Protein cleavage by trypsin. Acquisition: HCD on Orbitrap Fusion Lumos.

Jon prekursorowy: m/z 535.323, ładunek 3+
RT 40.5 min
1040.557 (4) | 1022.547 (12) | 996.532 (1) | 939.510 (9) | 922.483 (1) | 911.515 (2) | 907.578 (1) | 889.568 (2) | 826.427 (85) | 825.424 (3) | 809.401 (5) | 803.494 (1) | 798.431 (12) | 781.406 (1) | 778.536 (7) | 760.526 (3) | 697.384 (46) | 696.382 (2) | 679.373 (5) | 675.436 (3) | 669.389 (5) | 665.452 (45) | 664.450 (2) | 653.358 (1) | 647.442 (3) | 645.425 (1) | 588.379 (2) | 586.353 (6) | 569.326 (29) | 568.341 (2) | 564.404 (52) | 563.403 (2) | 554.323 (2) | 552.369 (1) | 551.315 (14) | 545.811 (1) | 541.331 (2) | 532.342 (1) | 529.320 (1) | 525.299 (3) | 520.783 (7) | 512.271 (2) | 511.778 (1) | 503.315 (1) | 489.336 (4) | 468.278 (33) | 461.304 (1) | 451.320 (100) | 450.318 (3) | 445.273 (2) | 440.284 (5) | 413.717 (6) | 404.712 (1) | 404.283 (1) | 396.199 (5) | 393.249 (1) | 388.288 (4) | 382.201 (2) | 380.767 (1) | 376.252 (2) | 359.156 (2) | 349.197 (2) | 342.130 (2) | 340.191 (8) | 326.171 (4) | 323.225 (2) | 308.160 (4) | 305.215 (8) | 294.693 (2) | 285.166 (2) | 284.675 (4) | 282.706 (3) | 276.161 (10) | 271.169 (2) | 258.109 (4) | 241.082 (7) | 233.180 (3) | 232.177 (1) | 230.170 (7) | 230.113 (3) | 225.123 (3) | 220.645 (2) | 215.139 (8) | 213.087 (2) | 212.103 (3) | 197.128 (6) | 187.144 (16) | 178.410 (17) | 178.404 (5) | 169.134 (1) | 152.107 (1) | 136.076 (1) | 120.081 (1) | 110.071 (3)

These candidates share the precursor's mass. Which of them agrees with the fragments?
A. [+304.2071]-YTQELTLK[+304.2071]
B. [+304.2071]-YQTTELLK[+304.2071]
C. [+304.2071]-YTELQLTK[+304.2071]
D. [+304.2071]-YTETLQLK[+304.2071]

Option A.

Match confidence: 99%
Fragment ions:
ion	m/z
y(1)	451.320
y(2)	564.404
y(2)²⁺	282.706
y(3)	665.452
y(4)	778.536
y(5)	907.578
b(1)	468.278
b(2)	569.326
b(3)	697.384
b(4)	826.427
b(5)	939.510
b(6)	1040.557
y(3)-H2O	647.442
y(4)-H2O	760.526
y(4)-H2O²⁺	380.767
y(5)-H2O	889.568
b(2)-H2O	551.315
b(3)-H2O	679.373
b(4)-NH3	809.401
b(5)-NH3	922.483
b(6)-H2O	1022.547
a(1)	440.284
a(2)	541.331
a(3)	669.389
a(4)	798.431
a(5)	911.515
p-H2O³⁺	529.320
LT-CO internal	187.144
LT-H2O internal	197.128
TQ-H2O internal	212.103
LT internal	215.139
TQ internal	230.113
QE internal	258.109
TQE internal	359.156
imm Y	136.076
tag ion	305.215